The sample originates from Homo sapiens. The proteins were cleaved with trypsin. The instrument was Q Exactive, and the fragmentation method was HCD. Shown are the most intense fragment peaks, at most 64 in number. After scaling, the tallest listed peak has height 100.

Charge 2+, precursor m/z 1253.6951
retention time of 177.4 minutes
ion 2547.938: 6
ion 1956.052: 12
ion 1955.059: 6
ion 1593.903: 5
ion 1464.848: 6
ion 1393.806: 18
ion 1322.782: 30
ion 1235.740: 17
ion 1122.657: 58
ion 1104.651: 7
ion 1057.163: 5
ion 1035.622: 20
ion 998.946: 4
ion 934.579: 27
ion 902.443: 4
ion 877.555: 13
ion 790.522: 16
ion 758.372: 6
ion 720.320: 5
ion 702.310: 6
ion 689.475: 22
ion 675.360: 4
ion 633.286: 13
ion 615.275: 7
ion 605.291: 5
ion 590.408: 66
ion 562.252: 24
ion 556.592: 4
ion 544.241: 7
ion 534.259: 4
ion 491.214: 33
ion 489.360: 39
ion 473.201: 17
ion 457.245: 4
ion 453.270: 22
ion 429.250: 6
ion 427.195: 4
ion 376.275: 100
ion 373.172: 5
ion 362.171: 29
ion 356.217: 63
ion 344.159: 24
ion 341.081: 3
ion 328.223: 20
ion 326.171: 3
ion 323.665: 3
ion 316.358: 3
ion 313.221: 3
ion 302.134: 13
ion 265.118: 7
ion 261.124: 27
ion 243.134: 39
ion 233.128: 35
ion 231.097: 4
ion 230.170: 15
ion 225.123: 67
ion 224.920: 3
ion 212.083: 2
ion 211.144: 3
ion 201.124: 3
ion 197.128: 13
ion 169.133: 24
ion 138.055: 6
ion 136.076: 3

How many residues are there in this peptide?
Length: 22 residues.

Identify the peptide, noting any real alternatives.
1) [Acetyl]-SLLPVPYTEAASLSTGSTVTIK[TMT6plex] [confident, 99%]

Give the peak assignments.
136.076	imm Y
169.133	int(PV-CO)
197.128	int(PV)
201.124	int(SL)
211.144	int(LP)
225.123	b2-H2O+
230.170	cleaved tag
231.097	int(TE)
233.128	int(PY-CO)
243.134	b2+
261.124	int(PY)
265.118	int(YT)
302.134	int(TEA)
328.223	a3+
344.159	int(PYT-H2O)
356.217	b3+
362.171	int(PYT)
373.172	int(TEAA)
376.275	y1+
453.270	b4+
457.245	int(PVPY)
489.360	y2+
491.214	int(PYTE)
562.252	int(PYTEA)
590.408	y3+
633.286	int(PYTEAA)
689.475	y4+
790.522	y5+
877.555	y6+
934.579	y7+
1035.622	y8+
1104.651	y9-H2O+
1122.657	y9+
1235.740	y10+
1322.782	y11+
1393.806	y12+
1464.848	y13+
1593.903	y14+
1955.059	y17+
1956.052	y17+ isotope

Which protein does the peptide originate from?
Galectin-10 (CLC, Q05315), residues 2 to 23.

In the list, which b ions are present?
b2, b3 and b4.

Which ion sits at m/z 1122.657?
At m/z 1122.657 the ion is y9+, which denotes the last 9 residues (STGSTVTIK), charge 1+.

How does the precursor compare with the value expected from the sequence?
Computed m/z 1253.6963, giving -1.0 ppm error.